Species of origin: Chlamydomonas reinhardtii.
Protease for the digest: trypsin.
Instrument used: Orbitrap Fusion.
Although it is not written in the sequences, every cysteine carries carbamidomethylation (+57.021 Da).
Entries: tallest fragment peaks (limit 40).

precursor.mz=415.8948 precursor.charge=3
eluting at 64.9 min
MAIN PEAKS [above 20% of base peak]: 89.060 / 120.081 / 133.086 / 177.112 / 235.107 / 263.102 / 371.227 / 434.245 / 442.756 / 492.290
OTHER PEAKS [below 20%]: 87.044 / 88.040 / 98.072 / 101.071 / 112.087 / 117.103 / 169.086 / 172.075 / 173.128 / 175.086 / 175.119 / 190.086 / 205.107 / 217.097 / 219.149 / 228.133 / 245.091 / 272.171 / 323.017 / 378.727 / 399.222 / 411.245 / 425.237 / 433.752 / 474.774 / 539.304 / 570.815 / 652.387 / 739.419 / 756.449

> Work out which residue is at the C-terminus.
R, arginine.

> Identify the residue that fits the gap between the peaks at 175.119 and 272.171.
They sit 97.052 apart, and that matches proline (P) (residue mass 97.053).

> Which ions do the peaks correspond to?
175.119: y1, 272.171: y2, 756.449: y6, 378.727: y6++, 442.756: y7++, 492.290: y8++, 263.102: b2, 411.245: y3-NH3, 539.304: y4-NH3, 652.387: y5-NH3, 739.419: y6-NH3, 433.752: y7-H2O++, 434.245: y7-NH3++, 245.091: b2-H2O, 88.040: a1, 235.107: a2, 228.133: internal VQ, 101.071: immonium Q, 112.087: immonium R-NH3, 120.081: immonium F

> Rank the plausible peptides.
  DFVQSLQRPR | 99%